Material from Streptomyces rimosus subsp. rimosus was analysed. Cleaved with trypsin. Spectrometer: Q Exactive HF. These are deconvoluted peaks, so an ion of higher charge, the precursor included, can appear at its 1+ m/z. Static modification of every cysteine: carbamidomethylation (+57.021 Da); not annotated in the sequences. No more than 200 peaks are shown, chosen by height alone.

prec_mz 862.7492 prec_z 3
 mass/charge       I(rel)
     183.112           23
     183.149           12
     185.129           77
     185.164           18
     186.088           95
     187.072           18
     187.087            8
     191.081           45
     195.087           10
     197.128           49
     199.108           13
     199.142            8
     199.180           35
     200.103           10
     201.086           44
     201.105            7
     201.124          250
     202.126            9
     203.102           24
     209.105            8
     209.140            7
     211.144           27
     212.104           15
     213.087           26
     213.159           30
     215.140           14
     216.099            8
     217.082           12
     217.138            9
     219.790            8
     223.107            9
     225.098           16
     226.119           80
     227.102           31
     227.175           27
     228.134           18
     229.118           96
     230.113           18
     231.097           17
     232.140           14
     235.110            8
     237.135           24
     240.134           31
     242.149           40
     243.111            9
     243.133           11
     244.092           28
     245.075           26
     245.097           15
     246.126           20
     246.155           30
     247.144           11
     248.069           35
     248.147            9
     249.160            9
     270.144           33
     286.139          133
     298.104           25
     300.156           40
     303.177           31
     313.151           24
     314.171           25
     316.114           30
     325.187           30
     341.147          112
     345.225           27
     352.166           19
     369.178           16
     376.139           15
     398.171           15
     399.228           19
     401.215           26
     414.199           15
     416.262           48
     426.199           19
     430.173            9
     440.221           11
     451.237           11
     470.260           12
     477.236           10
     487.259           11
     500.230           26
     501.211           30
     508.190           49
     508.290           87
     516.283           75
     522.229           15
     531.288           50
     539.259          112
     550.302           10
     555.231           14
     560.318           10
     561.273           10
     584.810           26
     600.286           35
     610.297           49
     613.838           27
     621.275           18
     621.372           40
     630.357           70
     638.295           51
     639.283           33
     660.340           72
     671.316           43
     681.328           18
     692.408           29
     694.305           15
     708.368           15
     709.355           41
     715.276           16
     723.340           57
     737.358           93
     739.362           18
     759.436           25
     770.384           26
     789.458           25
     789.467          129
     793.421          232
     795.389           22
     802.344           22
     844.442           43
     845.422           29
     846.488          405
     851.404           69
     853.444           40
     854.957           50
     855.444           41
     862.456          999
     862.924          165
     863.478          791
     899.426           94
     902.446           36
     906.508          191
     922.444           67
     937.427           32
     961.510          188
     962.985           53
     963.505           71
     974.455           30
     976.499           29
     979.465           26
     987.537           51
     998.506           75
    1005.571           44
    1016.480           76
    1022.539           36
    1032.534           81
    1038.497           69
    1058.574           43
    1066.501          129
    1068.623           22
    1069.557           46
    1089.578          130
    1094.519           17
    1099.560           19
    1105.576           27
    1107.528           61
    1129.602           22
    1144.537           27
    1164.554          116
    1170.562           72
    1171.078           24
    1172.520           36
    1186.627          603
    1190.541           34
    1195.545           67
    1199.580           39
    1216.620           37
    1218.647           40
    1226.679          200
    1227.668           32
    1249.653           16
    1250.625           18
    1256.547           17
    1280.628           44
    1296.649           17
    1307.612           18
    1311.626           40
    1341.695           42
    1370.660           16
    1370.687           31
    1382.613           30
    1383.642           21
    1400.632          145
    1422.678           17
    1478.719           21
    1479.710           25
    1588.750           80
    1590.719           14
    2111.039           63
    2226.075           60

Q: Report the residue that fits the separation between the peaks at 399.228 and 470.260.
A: A gap of 71.032 fits alanine (A), residue mass 71.037.

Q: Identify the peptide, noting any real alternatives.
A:
1) DIGLAEYHVGDTEPGADGPAIYVAR	good, 90%

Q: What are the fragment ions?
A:
a2	201.124
a2 iso1	202.126
internal PGA	226.119
b2	229.118
internal GLA	242.149
internal GAD	244.092
y2	246.155
b3	286.139
internal LAE	314.171
internal PGAD	341.147
y3	345.225
b4	399.228
internal EYH	430.173
b5	470.260
internal LAEY	477.236
internal AEYH	501.211
y4	508.290
y12-H2O^2	584.810
y5	621.372
y6	692.408
y7	789.467
y8	846.488
b8	899.426
y9	961.510
b20-H2O^2	974.455
b9	998.506
y10	1032.534
y11	1089.578
y21^2	1094.519
b11	1170.562
y23-NH3^2	1171.078
y12	1186.627
b13-H2O	1382.613
b13	1400.632
y16	1588.750